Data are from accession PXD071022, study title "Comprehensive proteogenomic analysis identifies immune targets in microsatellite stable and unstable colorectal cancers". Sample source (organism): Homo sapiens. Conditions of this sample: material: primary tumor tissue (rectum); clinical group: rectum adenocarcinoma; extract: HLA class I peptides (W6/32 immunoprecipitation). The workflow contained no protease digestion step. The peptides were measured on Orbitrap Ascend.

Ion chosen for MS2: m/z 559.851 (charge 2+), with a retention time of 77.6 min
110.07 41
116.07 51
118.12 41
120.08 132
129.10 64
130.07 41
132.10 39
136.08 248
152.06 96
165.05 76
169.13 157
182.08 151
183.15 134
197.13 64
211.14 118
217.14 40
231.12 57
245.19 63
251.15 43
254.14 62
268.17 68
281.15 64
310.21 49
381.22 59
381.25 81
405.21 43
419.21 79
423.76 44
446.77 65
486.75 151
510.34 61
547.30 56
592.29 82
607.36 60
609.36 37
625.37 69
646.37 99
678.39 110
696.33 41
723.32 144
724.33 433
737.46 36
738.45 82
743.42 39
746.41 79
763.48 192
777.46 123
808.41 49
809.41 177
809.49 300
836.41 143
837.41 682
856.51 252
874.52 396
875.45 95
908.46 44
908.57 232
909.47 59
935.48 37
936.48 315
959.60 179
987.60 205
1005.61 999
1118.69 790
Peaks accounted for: 132.10 -> y1 +L, 245.19 -> y2 +I, 510.34 -> y4 +KH, 625.37 -> y5 +D, 738.45 -> y6 +L, 809.49 -> y7 +A, 908.57 -> y8 +V, 1005.61 -> y9 +P, 211.14 -> b2 +LP, 310.21 -> b3 +V, 381.25 -> b4 +A, 609.36 -> b6 +LD, 737.46 -> b7 +K, 874.52 -> b8 +H, 987.60 -> b9 +I, 607.36 -> y5-H2O, 856.51 -> b8-H2O, 183.15 -> a2, 1118.69 -> precursor, 268.17 -> int PVA, 110.07 -> imm H
Leading candidate: LPVALDKHIL
Confidence in the match: secure, 99%
Competing matches: nothing close
Modifications: none
Molecular formula: C53H91N13O13
Monoisotopic mass: 1117.6859 Da
Matched intensity: 45%
Observed mass: 1117.687 Da
Order not fixed by the main ion series: none